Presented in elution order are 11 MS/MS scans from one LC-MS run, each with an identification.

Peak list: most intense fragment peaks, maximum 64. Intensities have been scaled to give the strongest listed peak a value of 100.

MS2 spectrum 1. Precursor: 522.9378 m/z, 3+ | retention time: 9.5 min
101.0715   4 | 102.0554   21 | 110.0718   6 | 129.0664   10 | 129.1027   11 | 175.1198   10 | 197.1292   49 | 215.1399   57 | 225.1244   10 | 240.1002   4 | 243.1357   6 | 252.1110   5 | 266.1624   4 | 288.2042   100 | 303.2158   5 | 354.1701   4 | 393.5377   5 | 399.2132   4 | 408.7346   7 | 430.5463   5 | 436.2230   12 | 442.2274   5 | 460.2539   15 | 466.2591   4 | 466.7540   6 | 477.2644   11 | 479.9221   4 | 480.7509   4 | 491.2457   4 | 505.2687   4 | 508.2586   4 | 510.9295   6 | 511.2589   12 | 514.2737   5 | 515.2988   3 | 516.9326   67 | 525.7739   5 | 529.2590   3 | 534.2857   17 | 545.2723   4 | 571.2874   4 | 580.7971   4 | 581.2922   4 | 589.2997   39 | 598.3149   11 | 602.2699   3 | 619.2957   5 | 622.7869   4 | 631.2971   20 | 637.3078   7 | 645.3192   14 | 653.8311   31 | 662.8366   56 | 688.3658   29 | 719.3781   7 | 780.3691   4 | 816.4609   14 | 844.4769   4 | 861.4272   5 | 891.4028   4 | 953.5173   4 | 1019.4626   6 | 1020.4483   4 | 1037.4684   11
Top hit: EIEQNHKVEGDLR
Reliability: 99%
Could also be: -
Fragment ions: y1 175.12 | y2 288.20 | y4 460.25 | y5 589.30 | y6 688.37 | y7 816.46 | y7++ 408.73 | y8 953.52 | y8++ 477.26 | y9++ 534.29 | y10++ 598.31 | y10+++ 399.21 | y11++ 662.84 | y11+++ 442.23 | y12++ 719.38 | y12+++ 479.92 | b2 243.14 | y5-H2O 571.29 | y9-NH3++ 525.77 | y11-H2O++ 653.83 | b2-H2O 225.12 | b3-H2O 354.17 | b7-H2O 861.43 | b8-H2O++ 480.75 | b9-H2O++ 545.27 | b11-H2O++ 631.30 | a1 102.06 | a2 215.14 | precursor-H2O+++ 516.93 | NH internal 252.11 | HK internal 266.16 | immonium Q 101.07 | immonium H 110.07

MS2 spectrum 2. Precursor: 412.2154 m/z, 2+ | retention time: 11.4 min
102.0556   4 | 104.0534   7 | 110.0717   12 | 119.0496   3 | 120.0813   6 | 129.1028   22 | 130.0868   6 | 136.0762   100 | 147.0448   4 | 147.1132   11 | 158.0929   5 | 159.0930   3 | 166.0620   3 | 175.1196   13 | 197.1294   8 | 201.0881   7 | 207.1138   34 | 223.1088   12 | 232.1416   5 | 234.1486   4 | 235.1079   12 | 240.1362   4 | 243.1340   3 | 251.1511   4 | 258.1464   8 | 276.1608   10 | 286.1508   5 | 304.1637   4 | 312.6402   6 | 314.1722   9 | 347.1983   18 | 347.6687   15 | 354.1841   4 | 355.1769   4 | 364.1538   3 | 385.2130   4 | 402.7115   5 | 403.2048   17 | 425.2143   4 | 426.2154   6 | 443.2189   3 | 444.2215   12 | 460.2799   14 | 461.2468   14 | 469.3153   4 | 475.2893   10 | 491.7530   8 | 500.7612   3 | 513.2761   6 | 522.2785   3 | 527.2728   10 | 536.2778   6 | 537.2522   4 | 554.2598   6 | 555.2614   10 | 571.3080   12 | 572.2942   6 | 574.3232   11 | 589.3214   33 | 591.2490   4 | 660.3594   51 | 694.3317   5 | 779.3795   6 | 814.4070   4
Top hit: YAELAEK
Reliability: 99%
Could also be: -
Fragment ions: y1 147.11 | y2 276.16 | y3 347.20 | y4 460.28 | y5 589.32 | y6 660.36 | b2 235.11 | b3 364.15 | y1-H2O 129.10 | y1-NH3 130.09 | y2-H2O 258.15 | y5-H2O 571.31 | y5-NH3 572.29 | a2 207.11 | precursor-H2O++ 403.20 | AE internal 201.09 | EL internal 243.13 | AEL internal 314.17 | AELA internal 385.21 | ELAE internal 443.22 | immonium E 102.06 | immonium Y 136.08

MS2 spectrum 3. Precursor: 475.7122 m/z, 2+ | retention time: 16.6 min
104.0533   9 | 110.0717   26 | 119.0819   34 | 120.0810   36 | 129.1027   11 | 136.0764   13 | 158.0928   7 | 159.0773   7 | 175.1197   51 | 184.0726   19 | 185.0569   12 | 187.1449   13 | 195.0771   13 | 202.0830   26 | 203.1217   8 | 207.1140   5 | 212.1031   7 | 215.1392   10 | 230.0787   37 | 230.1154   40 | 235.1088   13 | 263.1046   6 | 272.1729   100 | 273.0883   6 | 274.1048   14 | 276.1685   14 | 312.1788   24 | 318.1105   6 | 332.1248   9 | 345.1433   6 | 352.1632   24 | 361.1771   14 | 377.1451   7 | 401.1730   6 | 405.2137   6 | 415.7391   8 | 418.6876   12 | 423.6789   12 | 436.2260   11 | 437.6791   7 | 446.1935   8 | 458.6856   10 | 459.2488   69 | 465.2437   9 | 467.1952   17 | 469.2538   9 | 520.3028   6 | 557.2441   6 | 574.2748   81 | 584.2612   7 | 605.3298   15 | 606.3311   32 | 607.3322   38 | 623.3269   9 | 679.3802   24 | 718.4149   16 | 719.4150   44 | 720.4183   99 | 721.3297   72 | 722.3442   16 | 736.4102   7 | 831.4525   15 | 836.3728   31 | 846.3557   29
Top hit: NDFDFHR
Reliability: 99%
Could also be: -
Fragment ions: y1 175.12 | y2 312.18 | y3 459.25 | y4 574.27 | y5++ 361.18 | y6 836.37 | y6++ 418.69 | b2 230.08 | b3 377.15 | y1-NH3 158.09 | y4-NH3 557.24 | a2 202.08 | precursor-NH3++ 467.20 | immonium H 110.07 | immonium F 120.08

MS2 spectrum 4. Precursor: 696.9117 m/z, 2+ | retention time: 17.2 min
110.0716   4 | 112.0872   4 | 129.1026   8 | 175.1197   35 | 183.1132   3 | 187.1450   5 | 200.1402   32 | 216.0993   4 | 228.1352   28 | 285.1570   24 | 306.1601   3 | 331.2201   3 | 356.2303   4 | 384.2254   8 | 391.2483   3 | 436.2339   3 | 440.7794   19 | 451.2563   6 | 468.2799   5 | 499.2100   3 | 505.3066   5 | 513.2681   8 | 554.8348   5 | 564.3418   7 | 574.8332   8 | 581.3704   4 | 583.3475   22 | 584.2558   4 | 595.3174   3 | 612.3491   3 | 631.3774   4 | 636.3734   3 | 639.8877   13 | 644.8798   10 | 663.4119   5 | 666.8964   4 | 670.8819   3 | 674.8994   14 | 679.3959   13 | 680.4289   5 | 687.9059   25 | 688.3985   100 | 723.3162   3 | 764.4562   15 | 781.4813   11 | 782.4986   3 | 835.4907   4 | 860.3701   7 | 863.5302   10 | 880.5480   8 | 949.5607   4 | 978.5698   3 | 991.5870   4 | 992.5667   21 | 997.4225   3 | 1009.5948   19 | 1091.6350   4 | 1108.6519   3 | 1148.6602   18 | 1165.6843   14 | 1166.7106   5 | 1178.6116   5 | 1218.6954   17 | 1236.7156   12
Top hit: NLGVEVTVIHRR
Reliability: 99%
Could also be: -
Fragment ions: y1 175.12 | y2 331.22 | y3 468.28 | y4 581.37 | y5 680.43 | y6 781.48 | y6++ 391.25 | y7 880.55 | y7++ 440.78 | y8 1009.59 | y9++ 554.83 | y10 1165.68 | y10++ 583.35 | y11++ 639.89 | b2 228.14 | b3 285.16 | b4 384.23 | b5 513.27 | b11 1218.70 | y3-NH3 451.26 | y4-NH3 564.34 | y5-NH3 663.41 | y6-NH3 764.46 | y7-NH3 863.53 | y8-H2O 991.59 | y8-NH3 992.57 | y9-NH3 1091.64 | y10-NH3 1148.66 | y10-NH3++ 574.83 | y11-NH3++ 631.38 | a2 200.14 | a4 356.23 | precursor-H2O++ 687.91 | precursor-NH3++ 688.40 | immonium H 110.07 | immonium R-NH3 112.09

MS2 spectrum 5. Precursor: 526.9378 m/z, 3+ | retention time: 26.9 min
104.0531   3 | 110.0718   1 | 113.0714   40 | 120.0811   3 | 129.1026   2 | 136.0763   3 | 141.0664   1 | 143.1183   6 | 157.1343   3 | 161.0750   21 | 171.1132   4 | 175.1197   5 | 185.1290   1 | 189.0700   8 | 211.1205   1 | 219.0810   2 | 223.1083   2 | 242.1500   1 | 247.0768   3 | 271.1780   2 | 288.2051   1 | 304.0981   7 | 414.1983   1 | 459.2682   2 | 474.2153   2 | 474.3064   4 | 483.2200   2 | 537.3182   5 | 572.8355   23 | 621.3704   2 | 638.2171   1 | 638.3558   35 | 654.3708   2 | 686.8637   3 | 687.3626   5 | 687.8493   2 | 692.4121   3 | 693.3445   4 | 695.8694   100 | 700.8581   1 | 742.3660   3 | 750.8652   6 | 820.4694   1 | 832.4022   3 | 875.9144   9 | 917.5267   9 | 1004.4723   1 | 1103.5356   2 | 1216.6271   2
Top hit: GMDMARPQAFSVIR
Reliability: 99%
Could also be: -
Fragment ions: y1 175.12 | y2 288.21 | y4 474.31 | y5 621.37 | y6 692.41 | y7 820.47 | y8 917.53 | y8++ 459.27 | y9++ 537.32 | y10++ 572.84 | y11++ 638.36 | y12++ 695.87 | b2 189.07 | b3 304.10 | y2-NH3 271.18 | y12-H2O++ 686.86 | y12-NH3++ 687.36 | a2 161.08 | MD-CO internal 219.08 | MD internal 247.08 | DMAR internal 474.22 | immonium M 104.05 | immonium F 120.08

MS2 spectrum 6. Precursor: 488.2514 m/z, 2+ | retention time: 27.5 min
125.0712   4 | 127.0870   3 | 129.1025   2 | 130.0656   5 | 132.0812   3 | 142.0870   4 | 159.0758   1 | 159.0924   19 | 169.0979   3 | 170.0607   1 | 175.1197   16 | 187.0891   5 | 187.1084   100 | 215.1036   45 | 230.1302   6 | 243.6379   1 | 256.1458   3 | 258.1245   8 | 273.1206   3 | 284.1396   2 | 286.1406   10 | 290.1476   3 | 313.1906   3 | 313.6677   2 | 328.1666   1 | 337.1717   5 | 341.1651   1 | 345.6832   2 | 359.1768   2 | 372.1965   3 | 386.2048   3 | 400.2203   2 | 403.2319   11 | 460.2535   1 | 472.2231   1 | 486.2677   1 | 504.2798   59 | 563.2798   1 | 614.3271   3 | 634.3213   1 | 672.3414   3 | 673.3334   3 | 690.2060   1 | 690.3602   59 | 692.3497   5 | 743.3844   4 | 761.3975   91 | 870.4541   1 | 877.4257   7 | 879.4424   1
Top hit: DVAWTLDR
Reliability: 99%
Could also be: -
Fragment ions: y1 175.12 | y2 290.15 | y3 403.23 | y4 504.28 | y5 690.36 | y5++ 345.68 | y6 761.40 | b2 215.10 | b3 286.14 | b4 472.22 | y2-NH3 273.12 | y3-NH3 386.20 | y4-H2O 486.27 | y4-H2O++ 243.64 | y5-NH3 673.33 | y5-NH3++ 337.17 | y6-H2O 743.38 | y6-H2O++ 372.20 | a2 187.11 | AW-CO internal 230.13 | AW internal 258.12 | immonium W 159.09

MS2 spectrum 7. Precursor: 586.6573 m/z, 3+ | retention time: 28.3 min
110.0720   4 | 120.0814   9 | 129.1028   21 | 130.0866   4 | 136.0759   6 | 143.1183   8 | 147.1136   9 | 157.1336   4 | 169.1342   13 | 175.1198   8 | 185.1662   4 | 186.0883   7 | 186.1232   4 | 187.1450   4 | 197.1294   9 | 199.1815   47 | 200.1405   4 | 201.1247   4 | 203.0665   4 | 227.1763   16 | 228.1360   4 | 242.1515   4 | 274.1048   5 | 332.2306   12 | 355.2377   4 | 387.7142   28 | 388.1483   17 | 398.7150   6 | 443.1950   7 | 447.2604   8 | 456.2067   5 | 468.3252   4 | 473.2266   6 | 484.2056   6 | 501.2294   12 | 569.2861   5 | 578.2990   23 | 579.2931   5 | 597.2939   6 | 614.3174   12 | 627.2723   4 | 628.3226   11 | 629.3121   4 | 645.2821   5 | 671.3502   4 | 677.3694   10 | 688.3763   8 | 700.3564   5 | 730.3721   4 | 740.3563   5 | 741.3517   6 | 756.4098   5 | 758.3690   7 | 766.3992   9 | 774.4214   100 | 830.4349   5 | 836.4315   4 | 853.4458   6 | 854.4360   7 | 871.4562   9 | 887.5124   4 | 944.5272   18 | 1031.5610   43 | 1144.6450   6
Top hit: LLSDANISGIPVMDGKK
Reliability: 99%
Could also be: -
Fragment ions: y1 147.11 | y3 332.23 | y4 447.26 | y5 578.30 | y6 677.37 | y7 774.42 | y7++ 387.71 | y8 887.51 | y9 944.53 | y10 1031.56 | y11 1144.65 | y15++ 766.40 | b2 227.18 | b6 614.32 | b9 871.46 | y1-H2O 129.10 | y1-NH3 130.09 | y7-H2O 756.41 | b6-NH3 597.29 | b9-H2O 853.45 | b9-NH3 854.44 | a2 199.18 | PV-CO internal 169.13 | AN internal 186.09 | GK internal 186.12 | PV internal 197.13 | NI-CO internal 200.14 | LS internal 201.12 | SD internal 203.07 | NI internal 228.14 | SDA internal 274.10 | SDAN internal 388.15 | PVMD internal 443.20

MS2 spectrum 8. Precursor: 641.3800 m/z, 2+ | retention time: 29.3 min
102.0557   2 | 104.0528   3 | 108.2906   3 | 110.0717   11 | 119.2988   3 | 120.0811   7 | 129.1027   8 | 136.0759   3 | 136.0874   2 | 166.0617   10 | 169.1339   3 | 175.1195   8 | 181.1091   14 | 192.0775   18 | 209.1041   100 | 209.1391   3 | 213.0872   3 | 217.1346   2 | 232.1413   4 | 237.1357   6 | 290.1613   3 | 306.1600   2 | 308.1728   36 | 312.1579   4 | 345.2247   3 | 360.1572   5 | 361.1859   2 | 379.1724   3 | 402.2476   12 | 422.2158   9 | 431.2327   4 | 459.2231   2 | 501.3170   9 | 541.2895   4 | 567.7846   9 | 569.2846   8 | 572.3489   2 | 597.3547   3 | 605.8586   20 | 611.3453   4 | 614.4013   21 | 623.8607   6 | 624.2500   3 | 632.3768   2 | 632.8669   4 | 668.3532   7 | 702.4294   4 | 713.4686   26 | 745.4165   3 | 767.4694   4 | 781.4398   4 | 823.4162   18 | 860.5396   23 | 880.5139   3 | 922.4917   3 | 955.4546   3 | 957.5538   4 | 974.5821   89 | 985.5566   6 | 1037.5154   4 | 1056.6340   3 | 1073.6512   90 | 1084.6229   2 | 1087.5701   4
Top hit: AHVNFVLVGIGR
Reliability: 99%
Could also be: -
Fragment ions: y1 175.12 | y2 232.14 | y3 345.22 | y4 402.25 | y5 501.32 | y6 614.40 | y7 713.47 | y8 860.54 | y9 974.58 | y10 1073.65 | y11++ 605.86 | b2 209.10 | b3 308.17 | b4 422.22 | b5 569.28 | b6 668.35 | b7 781.44 | b8 880.51 | y9-NH3 957.55 | y10-NH3 1056.63 | b3-H2O 290.16 | a2 181.11 | a5 541.29 | precursor-H2O++ 632.38 | precursor-NH3++ 632.87 | HV-CO internal 209.14 | HV internal 237.14 | VNF internal 361.19 | immonium H 110.07 | immonium F 120.08

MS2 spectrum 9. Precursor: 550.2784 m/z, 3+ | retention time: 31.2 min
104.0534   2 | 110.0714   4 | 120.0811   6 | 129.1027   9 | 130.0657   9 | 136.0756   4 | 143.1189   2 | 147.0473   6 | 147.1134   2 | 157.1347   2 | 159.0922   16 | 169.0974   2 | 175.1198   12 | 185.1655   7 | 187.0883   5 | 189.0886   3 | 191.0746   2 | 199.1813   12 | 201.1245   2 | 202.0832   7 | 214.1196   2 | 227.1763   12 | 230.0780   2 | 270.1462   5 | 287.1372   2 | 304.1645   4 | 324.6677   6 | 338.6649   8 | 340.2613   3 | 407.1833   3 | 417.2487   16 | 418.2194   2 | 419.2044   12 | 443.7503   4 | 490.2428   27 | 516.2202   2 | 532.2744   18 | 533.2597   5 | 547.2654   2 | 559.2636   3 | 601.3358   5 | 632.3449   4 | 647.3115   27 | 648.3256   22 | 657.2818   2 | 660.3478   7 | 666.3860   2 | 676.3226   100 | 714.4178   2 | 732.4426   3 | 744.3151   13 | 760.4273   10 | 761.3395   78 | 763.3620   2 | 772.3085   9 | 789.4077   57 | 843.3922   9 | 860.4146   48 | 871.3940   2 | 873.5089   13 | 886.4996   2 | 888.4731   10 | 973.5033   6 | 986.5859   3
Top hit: RFDAWIVNDDLER
Reliability: 99%
Could also be: -
Fragment ions: y1 175.12 | y2 304.16 | y3 417.25 | y4 532.27 | y6 761.34 | y7 860.41 | y8 973.50 | b3 419.20 | b4 490.24 | b5 676.32 | b5++ 338.66 | b6 789.41 | b7 888.47 | y2-NH3 287.14 | y6-NH3 744.32 | y7-NH3 843.39 | a5 648.33 | ND-CO internal 202.08 | VN internal 214.12 | ND internal 230.08 | immonium F 120.08 | immonium W 159.09

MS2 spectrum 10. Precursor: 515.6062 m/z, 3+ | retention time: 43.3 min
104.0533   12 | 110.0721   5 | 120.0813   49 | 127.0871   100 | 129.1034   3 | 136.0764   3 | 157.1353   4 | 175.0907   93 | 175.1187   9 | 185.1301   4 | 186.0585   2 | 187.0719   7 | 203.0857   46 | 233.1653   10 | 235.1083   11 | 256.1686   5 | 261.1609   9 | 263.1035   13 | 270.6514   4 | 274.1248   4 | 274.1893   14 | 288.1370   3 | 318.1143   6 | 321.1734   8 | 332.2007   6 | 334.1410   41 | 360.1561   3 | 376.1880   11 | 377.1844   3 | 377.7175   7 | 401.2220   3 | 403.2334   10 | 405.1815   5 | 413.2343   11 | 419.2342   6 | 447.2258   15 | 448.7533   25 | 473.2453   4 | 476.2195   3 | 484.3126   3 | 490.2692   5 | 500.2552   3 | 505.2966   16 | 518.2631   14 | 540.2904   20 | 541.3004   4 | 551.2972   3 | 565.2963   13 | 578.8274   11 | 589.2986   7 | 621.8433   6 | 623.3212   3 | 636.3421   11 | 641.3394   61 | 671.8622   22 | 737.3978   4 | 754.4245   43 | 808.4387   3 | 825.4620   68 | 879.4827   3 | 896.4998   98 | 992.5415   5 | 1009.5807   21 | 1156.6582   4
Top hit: AMADFLAAITHEVR
Reliability: 99%
Could also be: -
Fragment ions: y1 175.12 | y2 274.19 | y3 403.23 | y4 540.29 | y4++ 270.65 | y5 641.34 | y5++ 321.17 | y6 754.42 | y6++ 377.72 | y7 825.46 | y7++ 413.23 | y8 896.50 | y8++ 448.75 | y9 1009.58 | y9++ 505.30 | y10 1156.66 | y10++ 578.83 | y11++ 636.34 | y12++ 671.86 | b2 203.09 | b3 274.12 | y5-H2O 623.32 | y6-NH3 737.40 | y7-NH3 808.44 | y8-NH3 879.48 | a2 175.09 | LA-CO internal 157.14 | LA internal 185.13 | AD internal 187.07 | FL-CO internal 233.17 | DF-CO internal 235.11 | LAA internal 256.17 | FL internal 261.16 | DF internal 263.10 | MAD internal 318.11 | FLA internal 332.20 | ADF internal 334.14 | DFL internal 376.19 | ADFL internal 447.23 | immonium M 104.05 | immonium H 110.07 | immonium F 120.08

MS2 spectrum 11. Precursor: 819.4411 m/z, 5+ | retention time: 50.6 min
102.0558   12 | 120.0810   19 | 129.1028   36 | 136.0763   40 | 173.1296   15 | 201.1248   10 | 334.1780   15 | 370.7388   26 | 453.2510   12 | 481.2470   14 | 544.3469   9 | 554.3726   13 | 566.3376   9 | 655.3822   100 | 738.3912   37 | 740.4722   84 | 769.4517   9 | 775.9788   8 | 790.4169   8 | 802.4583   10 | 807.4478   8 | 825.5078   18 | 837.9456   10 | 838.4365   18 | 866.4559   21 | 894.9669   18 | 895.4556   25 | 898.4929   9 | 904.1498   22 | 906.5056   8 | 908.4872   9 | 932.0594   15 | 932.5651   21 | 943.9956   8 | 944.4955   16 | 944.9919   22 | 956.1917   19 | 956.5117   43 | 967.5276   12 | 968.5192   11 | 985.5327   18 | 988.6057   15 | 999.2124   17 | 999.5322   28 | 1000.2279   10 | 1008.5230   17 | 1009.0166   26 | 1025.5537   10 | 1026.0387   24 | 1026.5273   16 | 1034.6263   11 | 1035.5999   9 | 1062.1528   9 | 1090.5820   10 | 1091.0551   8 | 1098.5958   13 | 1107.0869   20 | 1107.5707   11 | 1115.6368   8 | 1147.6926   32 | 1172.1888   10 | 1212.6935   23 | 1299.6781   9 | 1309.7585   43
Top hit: LKELADVESIEGVISSLDGTKYAPIVTENLEEFEKVK
Reliability: 90%
Could also be: -
Fragment ions: y7 908.49 | y14++ 837.95 | y23+++ 866.46 | y24+++ 904.15 | y26+++ 956.19 | y27+++ 999.21 | b7 769.45 | b8 898.49 | b9 985.53 | b10 1098.60 | y1-H2O 129.10 | b9-H2O 967.53 | b9-NH3 968.52 | immonium E 102.06 | immonium F 120.08 | immonium Y 136.08
Likely interfering peptide: IGYFLNVVKLPPDFIPVLVGQK, charge 3, m/z 819.49; its peaks: b3 334.18 | b4 481.25 | y5 544.35 | y7 740.47 | b7 807.45 | b10 1147.69 | y12 1309.76

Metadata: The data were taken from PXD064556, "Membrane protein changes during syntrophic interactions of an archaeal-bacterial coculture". Species in the dataset: Nitratidesulfovibrio vulgaris str. Hildenborough and Methanococcus maripaludis S2. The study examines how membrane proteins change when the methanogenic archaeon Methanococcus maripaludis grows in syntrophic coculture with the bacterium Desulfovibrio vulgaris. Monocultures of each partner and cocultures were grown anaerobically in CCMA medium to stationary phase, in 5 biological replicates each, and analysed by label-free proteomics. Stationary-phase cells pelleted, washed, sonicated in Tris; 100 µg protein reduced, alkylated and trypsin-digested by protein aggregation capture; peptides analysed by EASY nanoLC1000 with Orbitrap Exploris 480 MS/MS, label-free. Conditions of this sample: material: whole cells; medium: CCMA medium, anaerobic, 37 °C; time: stationary phase. The digestion used trypsin. Tandem mass spectra were obtained on Orbitrap Exploris 480 by means of HCD fragmentation.